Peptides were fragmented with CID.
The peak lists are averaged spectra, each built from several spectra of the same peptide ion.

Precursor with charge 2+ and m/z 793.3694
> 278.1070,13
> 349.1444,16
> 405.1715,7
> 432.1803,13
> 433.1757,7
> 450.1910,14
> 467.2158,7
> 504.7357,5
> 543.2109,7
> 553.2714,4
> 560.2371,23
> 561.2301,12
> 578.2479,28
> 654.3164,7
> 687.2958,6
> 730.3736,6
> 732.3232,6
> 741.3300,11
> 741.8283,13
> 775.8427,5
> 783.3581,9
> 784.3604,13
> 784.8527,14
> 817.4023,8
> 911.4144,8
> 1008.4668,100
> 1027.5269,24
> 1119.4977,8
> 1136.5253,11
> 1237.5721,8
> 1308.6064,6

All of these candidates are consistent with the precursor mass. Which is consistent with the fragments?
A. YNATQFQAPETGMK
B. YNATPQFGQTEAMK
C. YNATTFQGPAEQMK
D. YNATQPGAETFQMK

Option D, YNATQPGAETFQMK. Matching b and y ions: 9 for A, 7 for B, 6 for C and 13 for D.

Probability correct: 99%
Fragment assignments: {"278.1070": "b2", "349.1444": "b3", "432.1803": "b4-H2O", "450.1910": "b4", "504.7357": "y9^2", "553.2714": "y4", "560.2371": "b5-H2O", "578.2479": "b5", "654.3164": "y5", "732.3232": "b7", "783.3581": "y6", "784.3604": "parent-H2O^2", "784.8527": "parent-NH3^2", "911.4144": "y8", "1008.4668": "y9", "1119.4977": "y10-NH3", "1136.5253": "y10", "1237.5721": "y11"}